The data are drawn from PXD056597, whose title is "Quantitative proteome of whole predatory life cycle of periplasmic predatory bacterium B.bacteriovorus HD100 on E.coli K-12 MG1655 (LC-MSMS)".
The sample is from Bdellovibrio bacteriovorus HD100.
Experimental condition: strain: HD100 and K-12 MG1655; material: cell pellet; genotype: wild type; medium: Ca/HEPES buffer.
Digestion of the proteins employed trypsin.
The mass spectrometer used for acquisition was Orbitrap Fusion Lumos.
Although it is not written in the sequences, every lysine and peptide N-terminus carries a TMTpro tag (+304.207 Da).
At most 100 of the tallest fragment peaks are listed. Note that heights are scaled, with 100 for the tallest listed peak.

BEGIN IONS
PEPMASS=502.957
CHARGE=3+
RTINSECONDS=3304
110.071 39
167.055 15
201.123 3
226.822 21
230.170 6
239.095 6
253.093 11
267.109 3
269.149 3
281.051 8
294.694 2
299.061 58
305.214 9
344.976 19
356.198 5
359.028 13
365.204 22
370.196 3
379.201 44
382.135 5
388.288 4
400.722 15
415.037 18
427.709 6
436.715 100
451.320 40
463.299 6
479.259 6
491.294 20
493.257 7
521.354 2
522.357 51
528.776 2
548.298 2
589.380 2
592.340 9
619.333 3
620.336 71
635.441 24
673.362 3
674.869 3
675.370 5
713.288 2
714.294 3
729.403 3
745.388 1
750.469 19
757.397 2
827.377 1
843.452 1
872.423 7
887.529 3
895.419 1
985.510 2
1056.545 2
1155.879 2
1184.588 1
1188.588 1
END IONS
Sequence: WEHDLAK (confidence 0.99)
Monoisotopic mass: 1505.8488 Da
Matched intensity: 65%
Cleavages seen: 6 of 6
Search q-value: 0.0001
From protein: Uncharacterized protein (Bd1240, Q6MNK8)
Residues: 78-84
Protein's organism: Bdellovibrio bacteriovorus
Assigned peaks: H immonium at 110.07, int. HD at 253.09, int. EH at 267.11, intact tag at 305.21, b3-H2O 2+ at 370.20, b3 2+ at 379.20, int. EHD at 382.14, b4-H2O 2+ at 427.71, b4 2+ at 436.72, y1 at 451.32, a1 at 463.30, b1 at 491.29, b5 2+ at 493.26, y2 at 522.36, b6 2+ at 528.78, a2 at 592.34, b2 at 620.34, y3 at 635.44, a3 at 729.40, y4 at 750.47, b3 at 757.40, b4 at 872.42, y5 at 887.53, b5 at 985.51, b6 at 1056.55